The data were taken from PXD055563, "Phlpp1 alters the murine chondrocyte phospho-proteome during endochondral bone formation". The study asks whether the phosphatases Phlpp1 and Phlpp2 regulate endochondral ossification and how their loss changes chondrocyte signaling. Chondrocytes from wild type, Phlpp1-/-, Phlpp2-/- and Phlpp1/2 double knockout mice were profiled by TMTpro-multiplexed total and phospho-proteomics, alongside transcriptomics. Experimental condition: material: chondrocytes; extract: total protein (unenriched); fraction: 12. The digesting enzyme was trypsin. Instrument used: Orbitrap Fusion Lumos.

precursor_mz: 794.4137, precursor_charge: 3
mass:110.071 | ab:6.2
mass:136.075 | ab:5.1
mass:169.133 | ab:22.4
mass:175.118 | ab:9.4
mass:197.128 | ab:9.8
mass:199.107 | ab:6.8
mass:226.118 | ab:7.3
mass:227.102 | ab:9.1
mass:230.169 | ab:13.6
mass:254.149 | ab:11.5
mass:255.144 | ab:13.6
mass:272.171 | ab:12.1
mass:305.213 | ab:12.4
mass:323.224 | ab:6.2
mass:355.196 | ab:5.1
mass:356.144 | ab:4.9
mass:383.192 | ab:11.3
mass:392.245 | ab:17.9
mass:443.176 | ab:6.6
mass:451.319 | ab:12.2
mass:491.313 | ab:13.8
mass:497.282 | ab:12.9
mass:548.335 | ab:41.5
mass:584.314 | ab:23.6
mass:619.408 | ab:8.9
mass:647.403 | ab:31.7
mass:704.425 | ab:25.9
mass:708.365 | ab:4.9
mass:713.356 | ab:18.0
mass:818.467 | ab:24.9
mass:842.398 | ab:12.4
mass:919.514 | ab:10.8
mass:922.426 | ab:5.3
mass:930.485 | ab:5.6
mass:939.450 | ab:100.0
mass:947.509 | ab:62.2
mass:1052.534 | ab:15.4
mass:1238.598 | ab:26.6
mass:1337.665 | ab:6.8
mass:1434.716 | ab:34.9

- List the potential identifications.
  (tmtpro)-SVGVGNEPVGELPEESPQPR, 99%

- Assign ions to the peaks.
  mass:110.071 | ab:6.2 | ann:unassigned
mass:136.075 | ab:5.1 | ann:unassigned
mass:169.133 | ab:22.4 | ann:int(PV-CO)
mass:175.118 | ab:9.4 | ann:y1
mass:197.128 | ab:9.8 | ann:int(PV)
mass:199.107 | ab:6.8 | ann:int(EP-CO)
mass:226.118 | ab:7.3 | ann:int(PQ)
mass:227.102 | ab:9.1 | ann:int(EP)
mass:230.169 | ab:13.6 | ann:unassigned
mass:254.149 | ab:11.5 | ann:int(PVG)
mass:255.144 | ab:13.6 | ann:y2-NH3
mass:272.171 | ab:12.1 | ann:y2
mass:305.213 | ab:12.4 | ann:whole tag
mass:323.224 | ab:6.2 | ann:unassigned
mass:355.196 | ab:5.1 | ann:unassigned
mass:356.144 | ab:4.9 | ann:int(PEE)
mass:383.192 | ab:11.3 | ann:int(EPVG)
mass:392.245 | ab:17.9 | ann:b1
mass:443.176 | ab:6.6 | ann:int(PEES)
mass:451.319 | ab:12.2 | ann:unassigned
mass:491.313 | ab:13.8 | ann:b2
mass:497.282 | ab:12.9 | ann:y4
mass:548.335 | ab:41.5 | ann:b3
mass:584.314 | ab:23.6 | ann:y5
mass:619.408 | ab:8.9 | ann:a4
mass:647.403 | ab:31.7 | ann:b4
mass:704.425 | ab:25.9 | ann:b5
mass:708.365 | ab:4.9 | ann:unassigned
mass:713.356 | ab:18.0 | ann:y6
mass:818.467 | ab:24.9 | ann:b6
mass:842.398 | ab:12.4 | ann:y7
mass:919.514 | ab:10.8 | ann:a7
mass:922.426 | ab:5.3 | ann:y8-NH3
mass:930.485 | ab:5.6 | ann:b7-NH3
mass:939.450 | ab:100.0 | ann:y8
mass:947.509 | ab:62.2 | ann:b7
mass:1052.534 | ab:15.4 | ann:y9
mass:1238.598 | ab:26.6 | ann:y11
mass:1337.665 | ab:6.8 | ann:y12
mass:1434.716 | ab:34.9 | ann:y13

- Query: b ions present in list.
  b1, b2, b3, b4, b5, b6 and b7.

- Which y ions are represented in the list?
  y1, y2, y4, y5, y6, y7, y8, y9, y11, y12 and y13.